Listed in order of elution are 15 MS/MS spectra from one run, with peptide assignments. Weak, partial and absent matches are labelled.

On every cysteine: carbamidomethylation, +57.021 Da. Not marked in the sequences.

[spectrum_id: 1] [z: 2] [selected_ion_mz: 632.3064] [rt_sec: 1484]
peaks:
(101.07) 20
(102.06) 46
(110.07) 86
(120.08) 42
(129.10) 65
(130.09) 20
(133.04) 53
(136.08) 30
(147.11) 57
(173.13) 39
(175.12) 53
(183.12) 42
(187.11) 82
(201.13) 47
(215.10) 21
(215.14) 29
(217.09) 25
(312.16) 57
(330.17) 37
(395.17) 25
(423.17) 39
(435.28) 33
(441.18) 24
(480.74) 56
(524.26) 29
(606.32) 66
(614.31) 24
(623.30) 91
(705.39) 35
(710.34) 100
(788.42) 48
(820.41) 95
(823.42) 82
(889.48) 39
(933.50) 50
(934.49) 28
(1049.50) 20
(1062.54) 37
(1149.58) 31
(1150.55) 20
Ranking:
  ESSHICDFIR (prob. 90%)
Mods: only the fixed ones
Chemical formula: C53H82N16O18S
Mass error: +21.3 ppm
Share of listed intensity explained: 42%
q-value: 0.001
Species: Homo sapiens
Ions assigned:
y(1) +R 175.12
y(3) +FI 435.28
y(5) +CD 710.34
y(6) +I 823.42
y(7)²⁺ +H 480.74
y(8)²⁺ +S 524.26
b(2) +ES 217.09
b(4) +SH 441.18
b(4)-H2O 423.17
a(1) 102.06
precursor-H2O²⁺ 623.30
imm. H 110.07
imm. F 120.08
imm. C(cam) 133.04

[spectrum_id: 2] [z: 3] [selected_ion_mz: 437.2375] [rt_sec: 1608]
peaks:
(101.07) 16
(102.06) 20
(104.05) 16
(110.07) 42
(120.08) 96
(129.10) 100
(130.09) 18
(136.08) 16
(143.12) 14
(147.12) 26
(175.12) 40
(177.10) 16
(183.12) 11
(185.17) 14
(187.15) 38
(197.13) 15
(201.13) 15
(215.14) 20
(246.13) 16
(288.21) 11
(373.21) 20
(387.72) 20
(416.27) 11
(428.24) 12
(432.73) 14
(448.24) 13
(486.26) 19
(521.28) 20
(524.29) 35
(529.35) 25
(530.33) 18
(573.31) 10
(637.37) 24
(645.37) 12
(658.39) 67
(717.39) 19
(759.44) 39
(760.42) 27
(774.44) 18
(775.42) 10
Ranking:
  QGFLFSEKPEK (prob. 55%)
Ions assigned:
y(1) +K 147.12
y(3) +PE 373.21
y(6) +SEK 717.39
y(7)²⁺ +F 432.73
y(1)-H2O 129.10
y(1)-NH3 130.09
a(1) 101.07
imm. E 102.06
imm. F 120.08

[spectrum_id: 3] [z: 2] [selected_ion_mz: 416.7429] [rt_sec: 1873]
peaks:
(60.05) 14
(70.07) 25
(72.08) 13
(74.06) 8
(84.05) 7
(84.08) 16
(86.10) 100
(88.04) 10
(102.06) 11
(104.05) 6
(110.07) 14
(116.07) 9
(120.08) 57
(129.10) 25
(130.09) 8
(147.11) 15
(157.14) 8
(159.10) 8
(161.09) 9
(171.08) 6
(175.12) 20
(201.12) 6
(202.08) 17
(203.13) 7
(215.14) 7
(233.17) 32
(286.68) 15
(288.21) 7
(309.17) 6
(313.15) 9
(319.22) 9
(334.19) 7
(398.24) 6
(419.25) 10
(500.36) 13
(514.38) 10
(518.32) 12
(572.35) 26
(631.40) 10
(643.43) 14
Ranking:
  SNIVMLR (prob. 90%)
Mods: none
Chemical formula: C35H65N11O10S
Mass error: +9.1 ppm
Share of listed intensity explained: 34%
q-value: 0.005
Species: Homo sapiens
Ions assigned:
y(1) +R 175.12
y(2) +L 288.21
y(3) +M 419.25
y(4) +V 518.32
y(5) +I 631.40
b(2) +SN 202.08
a(1) 60.05
imm. V 72.08
imm. L/I 86.10
imm. M 104.05

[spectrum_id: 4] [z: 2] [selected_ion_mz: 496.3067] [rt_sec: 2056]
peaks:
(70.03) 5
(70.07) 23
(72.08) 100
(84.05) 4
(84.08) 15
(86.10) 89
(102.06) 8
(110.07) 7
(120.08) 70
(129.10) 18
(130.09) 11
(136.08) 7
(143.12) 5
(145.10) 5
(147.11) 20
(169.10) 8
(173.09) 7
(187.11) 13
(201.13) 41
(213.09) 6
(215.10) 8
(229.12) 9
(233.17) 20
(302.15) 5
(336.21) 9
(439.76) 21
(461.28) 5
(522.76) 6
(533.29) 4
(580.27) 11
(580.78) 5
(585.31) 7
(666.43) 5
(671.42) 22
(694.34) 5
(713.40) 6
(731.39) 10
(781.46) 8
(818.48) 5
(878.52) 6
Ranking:
  IPDVGLHLK (prob. 75%)
Ions assigned:
y(1) +K 147.11
y(6) 666.43
y(7) +D 781.46
y(8) +P 878.52
y(8)²⁺ 439.76
y(1)-H2O 129.10
y(1)-NH3 130.09
int DV-CO 187.11
int PD 213.09
int DV 215.10
imm. P 70.07
imm. V 72.08
imm. K-NH3 84.08
imm. L/I 86.10
imm. H 110.07

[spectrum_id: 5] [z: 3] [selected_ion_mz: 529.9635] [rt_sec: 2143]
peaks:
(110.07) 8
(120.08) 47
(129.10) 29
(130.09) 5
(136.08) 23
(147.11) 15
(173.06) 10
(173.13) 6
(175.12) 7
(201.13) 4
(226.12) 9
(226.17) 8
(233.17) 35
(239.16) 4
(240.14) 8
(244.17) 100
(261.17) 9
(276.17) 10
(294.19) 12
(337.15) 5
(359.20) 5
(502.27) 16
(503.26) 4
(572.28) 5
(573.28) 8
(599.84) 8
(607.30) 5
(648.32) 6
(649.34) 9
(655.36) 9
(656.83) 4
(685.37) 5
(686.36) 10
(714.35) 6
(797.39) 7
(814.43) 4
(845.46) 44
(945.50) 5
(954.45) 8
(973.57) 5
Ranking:
  FIEPQKPVFPETR (prob. 99%)
Mods: none
Chemical formula: C75H114N18O20
Mass error: +14.5 ppm
Share of listed intensity explained: 36%
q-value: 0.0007
Species: Homo sapiens
Ions assigned:
y(1) +R 175.12
y(2) +T 276.17
y(4) +PE 502.27
y(5) +F 649.34
y(7) +PV 845.46
y(8) +K 973.57
y(10)²⁺ +PQ 599.84
y(11)-H2O²⁺ 655.36
a(2) 233.17
imm. F 120.08

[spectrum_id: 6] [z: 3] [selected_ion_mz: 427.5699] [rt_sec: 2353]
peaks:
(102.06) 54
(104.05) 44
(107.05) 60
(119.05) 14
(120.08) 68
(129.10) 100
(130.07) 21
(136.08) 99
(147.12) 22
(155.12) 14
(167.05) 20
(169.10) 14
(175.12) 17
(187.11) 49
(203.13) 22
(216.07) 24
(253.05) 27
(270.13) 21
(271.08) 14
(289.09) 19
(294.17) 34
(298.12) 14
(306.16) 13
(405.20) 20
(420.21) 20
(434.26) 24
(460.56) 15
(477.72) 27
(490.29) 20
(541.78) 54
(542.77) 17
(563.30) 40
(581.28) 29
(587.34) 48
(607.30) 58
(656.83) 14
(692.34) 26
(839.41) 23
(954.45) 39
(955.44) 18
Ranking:
  EHGSVALPAIMR (prob. 85%)
Mods: none
Chemical formula: C55H93N17O16S
Mass error: +13.4 ppm
Share of listed intensity explained: 20%
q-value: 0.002
Species: Homo sapiens
Ions assigned:
y(1) +R 175.12
y(2) +M 306.16
y(4) +AI 490.29
y(5) +P 587.34
y(5)²⁺ 294.17
b(6) 581.28
a(1) 102.06
imm. M 104.05

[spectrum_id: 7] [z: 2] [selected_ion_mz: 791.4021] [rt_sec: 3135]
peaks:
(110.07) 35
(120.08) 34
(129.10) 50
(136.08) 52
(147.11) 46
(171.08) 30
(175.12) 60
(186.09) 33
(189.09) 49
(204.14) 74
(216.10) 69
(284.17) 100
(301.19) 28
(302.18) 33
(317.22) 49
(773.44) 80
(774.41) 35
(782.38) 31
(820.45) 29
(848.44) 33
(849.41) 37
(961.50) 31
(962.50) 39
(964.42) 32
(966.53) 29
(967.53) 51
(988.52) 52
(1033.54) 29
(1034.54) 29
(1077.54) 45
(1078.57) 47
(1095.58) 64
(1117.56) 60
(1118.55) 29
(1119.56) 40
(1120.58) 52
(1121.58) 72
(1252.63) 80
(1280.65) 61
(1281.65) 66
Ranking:
  STLYENCFHILGK (prob. 50%)
Ions assigned:
y(1) +K 147.11
y(2) +G 204.14
y(3) +L 317.22
y(9) 1117.56
y(1)-H2O 129.10
b(2)-H2O 171.08
b(3)-H2O 284.17
precursor-H2O²⁺ 782.38
imm. H 110.07
imm. F 120.08
imm. Y 136.08

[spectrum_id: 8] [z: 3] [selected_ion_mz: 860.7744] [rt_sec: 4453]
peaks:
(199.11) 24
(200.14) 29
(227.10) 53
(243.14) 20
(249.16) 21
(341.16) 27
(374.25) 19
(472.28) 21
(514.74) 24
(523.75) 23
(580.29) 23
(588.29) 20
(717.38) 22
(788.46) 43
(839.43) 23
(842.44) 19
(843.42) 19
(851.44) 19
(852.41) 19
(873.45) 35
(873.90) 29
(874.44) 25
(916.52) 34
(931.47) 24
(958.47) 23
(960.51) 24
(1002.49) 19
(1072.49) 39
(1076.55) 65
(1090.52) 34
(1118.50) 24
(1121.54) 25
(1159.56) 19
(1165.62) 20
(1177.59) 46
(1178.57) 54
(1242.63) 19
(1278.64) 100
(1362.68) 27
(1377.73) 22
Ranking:
  QVTESIESSELVTTCQAETLAGVK (prob. 90%)
Mods: only the fixed ones
Chemical formula: C107H182N28O43S
Mass error: +14.6 ppm
Share of listed intensity explained: 37%
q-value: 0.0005
Species: Homo sapiens
Ions assigned:
y(4) 374.25
y(8) 788.46
y(9) +Q 916.52
y(10) +C 1076.55
y(11) +T 1177.59
y(12) +T 1278.64
y(13) +V 1377.73
y(11)-H2O 1159.56
y(11)-H2O²⁺ 580.29
b(10)-H2O 1072.49
a(2) 200.14

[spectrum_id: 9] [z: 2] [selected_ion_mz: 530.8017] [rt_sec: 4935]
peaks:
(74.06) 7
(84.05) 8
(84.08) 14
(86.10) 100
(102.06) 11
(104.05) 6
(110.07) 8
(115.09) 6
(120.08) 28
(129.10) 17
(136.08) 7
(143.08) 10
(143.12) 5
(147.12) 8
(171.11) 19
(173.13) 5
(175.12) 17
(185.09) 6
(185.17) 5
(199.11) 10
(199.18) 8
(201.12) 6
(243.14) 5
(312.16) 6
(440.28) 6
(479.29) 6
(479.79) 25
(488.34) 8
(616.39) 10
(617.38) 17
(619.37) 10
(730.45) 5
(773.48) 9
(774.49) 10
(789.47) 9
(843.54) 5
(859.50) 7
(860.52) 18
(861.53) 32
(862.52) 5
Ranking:
  AAEGLMSLLR (prob. 55%)
  GCILTLVER (prob. 15%)
Ions assigned (best match):
y(1) +R 175.12
y(5) 619.37
y(7) +GL 789.47
b(2) +AA 143.08
a(2) 115.09
imm. E-H2O 84.05
imm. L/I 86.10
imm. M 104.05

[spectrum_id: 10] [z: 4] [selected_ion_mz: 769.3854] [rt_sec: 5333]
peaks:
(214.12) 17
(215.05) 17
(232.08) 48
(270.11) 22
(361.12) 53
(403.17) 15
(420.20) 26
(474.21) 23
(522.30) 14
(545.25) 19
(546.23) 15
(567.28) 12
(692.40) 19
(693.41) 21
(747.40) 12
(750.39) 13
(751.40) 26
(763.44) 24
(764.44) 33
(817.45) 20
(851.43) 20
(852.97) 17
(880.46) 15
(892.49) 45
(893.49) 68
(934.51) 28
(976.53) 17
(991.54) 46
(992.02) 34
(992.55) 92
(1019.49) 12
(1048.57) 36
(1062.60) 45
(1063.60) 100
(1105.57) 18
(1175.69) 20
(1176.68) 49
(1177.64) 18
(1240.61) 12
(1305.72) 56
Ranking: unidentified

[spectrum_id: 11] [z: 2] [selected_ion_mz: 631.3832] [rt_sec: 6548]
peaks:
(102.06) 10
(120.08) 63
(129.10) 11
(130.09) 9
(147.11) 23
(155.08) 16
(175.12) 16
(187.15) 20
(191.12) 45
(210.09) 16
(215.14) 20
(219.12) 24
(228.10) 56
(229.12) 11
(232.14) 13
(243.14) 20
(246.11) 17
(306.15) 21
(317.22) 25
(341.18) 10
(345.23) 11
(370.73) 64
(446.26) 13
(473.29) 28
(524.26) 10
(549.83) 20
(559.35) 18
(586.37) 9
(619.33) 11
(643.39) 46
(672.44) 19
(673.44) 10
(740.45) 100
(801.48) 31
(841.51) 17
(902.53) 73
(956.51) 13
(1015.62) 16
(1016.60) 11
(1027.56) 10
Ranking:
  IEILFSEGLIK (prob. 35%)
Ions assigned:
y(1) +K 147.11
y(5) 559.35
b(2) +IE 243.14
y(1)-H2O 129.10
y(1)-NH3 130.09
imm. E 102.06
imm. F 120.08

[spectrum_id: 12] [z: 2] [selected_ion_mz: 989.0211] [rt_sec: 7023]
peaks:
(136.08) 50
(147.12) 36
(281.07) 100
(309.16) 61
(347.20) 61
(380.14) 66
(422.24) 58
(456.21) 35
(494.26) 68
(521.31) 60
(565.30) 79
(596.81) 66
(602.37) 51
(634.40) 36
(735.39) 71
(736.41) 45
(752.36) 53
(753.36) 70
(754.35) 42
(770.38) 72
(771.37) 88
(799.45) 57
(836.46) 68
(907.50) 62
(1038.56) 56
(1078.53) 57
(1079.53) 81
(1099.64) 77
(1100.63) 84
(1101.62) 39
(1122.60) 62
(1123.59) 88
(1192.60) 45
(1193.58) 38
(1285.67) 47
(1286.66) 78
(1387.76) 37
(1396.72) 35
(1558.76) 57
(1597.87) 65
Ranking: no peptide assigned

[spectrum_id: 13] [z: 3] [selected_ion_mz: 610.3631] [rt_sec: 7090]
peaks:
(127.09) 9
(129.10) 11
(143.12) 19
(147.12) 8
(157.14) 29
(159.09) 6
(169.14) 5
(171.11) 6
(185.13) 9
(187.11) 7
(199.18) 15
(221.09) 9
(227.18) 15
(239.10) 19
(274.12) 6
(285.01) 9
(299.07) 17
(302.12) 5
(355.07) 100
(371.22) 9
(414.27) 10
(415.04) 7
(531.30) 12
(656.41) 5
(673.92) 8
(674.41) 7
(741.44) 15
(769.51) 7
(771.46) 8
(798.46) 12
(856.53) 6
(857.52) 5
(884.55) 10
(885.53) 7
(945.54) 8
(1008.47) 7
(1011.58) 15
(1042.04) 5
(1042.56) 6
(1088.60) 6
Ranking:
  GFLRPVTIFGPIADVAR (prob. 90%)
Mods: none
Chemical formula: C86H137N23O21
Mass error: +17.2 ppm
Share of listed intensity explained: 16%
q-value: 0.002
Species: Homo sapiens
Ions assigned:
y(5) 531.30
y(7) +PI 741.44
y(7)²⁺ 371.22
y(8) +G 798.46
y(9) +F 945.54
b(7) 771.46
b(8) +I 884.55

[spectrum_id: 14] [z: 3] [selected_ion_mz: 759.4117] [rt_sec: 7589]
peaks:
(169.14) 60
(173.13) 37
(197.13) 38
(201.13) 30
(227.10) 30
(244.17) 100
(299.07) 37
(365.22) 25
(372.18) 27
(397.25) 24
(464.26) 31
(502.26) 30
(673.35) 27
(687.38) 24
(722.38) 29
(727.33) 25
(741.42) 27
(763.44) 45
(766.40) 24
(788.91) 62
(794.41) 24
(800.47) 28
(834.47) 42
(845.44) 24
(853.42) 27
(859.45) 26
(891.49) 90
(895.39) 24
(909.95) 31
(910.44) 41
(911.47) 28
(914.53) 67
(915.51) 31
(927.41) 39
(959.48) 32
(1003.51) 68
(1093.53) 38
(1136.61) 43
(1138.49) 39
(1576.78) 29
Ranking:
  YPK(+43.01)LAALNPESNTAGLDIFAK (prob. 25%)
  (+43.01)-YPKLAALNPESNTAGLDIFAK (prob. 10%)
Ions assigned (best match):
y(3) +FAK 365.22
y(7) 763.44
y(8) +A 834.47
y(11) +SNT 1136.61
b(6) 687.38
b(7) +L 800.47
b(8) +N 914.53
y(2)-NH3 201.13
y(13)-NH3²⁺ 673.35

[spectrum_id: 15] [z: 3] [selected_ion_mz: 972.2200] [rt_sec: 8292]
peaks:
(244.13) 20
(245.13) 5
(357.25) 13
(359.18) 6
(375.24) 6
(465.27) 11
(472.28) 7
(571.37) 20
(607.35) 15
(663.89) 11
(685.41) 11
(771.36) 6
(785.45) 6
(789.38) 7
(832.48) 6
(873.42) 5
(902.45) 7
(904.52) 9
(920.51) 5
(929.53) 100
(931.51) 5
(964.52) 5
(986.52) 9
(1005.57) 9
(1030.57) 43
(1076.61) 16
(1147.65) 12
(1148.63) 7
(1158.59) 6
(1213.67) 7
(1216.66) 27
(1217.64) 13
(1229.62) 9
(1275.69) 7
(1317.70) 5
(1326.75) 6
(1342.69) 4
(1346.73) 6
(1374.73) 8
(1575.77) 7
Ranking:
  K(+43.01)GIIRPGTAFELLEAQAATGYVIDPIK (prob. 35%)
Ions assigned:
y(3) +PIK 357.25
y(4) +D 472.28
y(8) 904.52
y(9) +T 1005.57
y(10) +A 1076.61
y(11) +A 1147.65
y(12) +Q 1275.69
y(13) +A 1346.73
b(11) 1213.67
b(11)²⁺ 607.35
b(12) +L 1326.75
b(12)²⁺ 663.89
int AAT 244.13

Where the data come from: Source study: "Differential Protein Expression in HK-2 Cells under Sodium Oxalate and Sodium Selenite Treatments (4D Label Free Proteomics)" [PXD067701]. The sample is from Homo sapiens. Sample details: strain: HK-2; material: cells. The peptides come from proteins digested with trypsin. Fragmentation: HCD; instrument: Q Exactive.